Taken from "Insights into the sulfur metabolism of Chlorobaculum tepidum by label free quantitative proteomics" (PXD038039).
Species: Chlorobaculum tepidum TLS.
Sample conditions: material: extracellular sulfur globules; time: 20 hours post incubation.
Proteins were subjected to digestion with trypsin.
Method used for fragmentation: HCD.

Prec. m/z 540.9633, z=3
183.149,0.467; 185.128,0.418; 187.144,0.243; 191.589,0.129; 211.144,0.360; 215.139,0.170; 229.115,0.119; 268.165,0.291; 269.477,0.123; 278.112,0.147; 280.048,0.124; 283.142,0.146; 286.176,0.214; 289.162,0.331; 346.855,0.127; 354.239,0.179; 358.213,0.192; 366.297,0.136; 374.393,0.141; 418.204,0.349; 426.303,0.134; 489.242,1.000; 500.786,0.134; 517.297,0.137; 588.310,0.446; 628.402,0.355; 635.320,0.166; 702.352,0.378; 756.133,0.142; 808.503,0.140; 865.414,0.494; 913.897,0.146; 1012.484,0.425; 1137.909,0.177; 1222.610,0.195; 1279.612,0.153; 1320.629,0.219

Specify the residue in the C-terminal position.
R, arginine.

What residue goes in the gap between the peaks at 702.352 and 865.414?
It works out to 163.062, which fits tyrosine (Y) (residue mass 163.063).

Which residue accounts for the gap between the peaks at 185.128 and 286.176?
Subtraction gives 101.048, which matches the residue mass of threonine (T) (101.048).

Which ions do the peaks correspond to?
289.162 y3 +GGR | 418.204 y4 +E | 489.242 y5 +A | 588.310 y6 +V | 702.352 y7 +N | 865.414 y8 +Y | 1012.484 y9 +F | 1222.610 y11 +PI | 185.128 b2 +AI | 286.176 b3 +T | 268.165 b3-H2O | 183.149 internal LP-CO | 187.144 internal IT-CO | 211.144 internal LP | 215.139 internal IT | 278.112 internal YN | 358.213 internal PIF | 635.320 internal PIFYN

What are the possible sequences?
  AITLPIFYNVAEGGR - 0.99

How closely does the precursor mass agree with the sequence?
By calculation the m/z is 540.9630, which means an error of +0.6 ppm.